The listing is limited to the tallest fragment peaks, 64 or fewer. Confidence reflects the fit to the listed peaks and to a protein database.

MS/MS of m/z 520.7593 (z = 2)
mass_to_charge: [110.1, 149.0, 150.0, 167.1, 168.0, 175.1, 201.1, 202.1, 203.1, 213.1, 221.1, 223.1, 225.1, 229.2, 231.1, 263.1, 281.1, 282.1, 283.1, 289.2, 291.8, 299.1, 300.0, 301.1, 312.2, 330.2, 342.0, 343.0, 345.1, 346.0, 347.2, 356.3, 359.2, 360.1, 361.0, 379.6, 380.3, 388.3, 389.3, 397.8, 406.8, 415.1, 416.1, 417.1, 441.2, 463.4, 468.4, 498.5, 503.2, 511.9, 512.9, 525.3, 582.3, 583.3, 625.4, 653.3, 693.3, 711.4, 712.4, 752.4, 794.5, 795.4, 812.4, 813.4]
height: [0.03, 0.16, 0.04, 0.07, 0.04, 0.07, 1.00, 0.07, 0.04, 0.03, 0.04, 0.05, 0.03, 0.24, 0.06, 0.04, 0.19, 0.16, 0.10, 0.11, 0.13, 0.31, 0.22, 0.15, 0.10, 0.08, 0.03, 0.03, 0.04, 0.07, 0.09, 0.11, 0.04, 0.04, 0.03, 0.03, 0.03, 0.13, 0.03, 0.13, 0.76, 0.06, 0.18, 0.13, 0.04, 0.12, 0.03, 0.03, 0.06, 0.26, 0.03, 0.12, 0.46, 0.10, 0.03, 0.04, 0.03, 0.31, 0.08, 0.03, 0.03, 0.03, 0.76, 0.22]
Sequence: DITEGHVNR
Confidence: 0.99
Formula: C42H69N15O16
Theoretical neutral mass: 1039.5047 Da
Taxon: Ruminiclostridium cellulolyticum
Neutral mass: 1039.504 Da
Specificity: one end was not made by the enzyme
Stretches of unproven order: none
Peak labels: 110.1 immonium H, 175.1 y1, 201.1 a2, 229.2 b2, 263.1 y4++, 289.2 y2, 291.8 y5++, 312.2 b3-H2O, 330.2 b3, 347.2 y6-H2O++, 356.3 y6++, 388.3 y3, 389.3 y3 isotope, 406.8 y7++, 441.2 b4-H2O, 463.4 y8++, 511.9 parent-H2O++, 525.3 y4, 582.3 y5, 583.3 y5 isotope, 653.3 b6, 693.3 y6-H2O, 711.4 y6, 712.4 y6 isotope, 752.4 b7, 794.5 y7-H2O, 795.4 y7-NH3, 812.4 y7, 813.4 y7 isotope

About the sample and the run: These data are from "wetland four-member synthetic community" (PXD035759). A four-species synthetic wetland community (cellulolytic fermenter, sulfate reducer, hydrogenotrophic and acetoclastic methanogens) was grown on cellulose for 7 days, with or without daily sulfate addition, to study cross-feeding and the response to sulfate intrusion. Experimental condition: organism: Ruminiclostridium cellulolyticum + Desulfovibrio vulgaris + Methanospirillum hungatei + Methanosaeta concilii; strain: H10 + Hildenborough + JF-1 + GP6; material: cells (quad-culture cell pellet); medium: modified VM medium with 10 g/L cellulose. Digestion: trypsin. Fragment spectra were generated by HCD and measured on LTQ Orbitrap Elite. The fragment scans are low resolution (about ±0.5 m/z).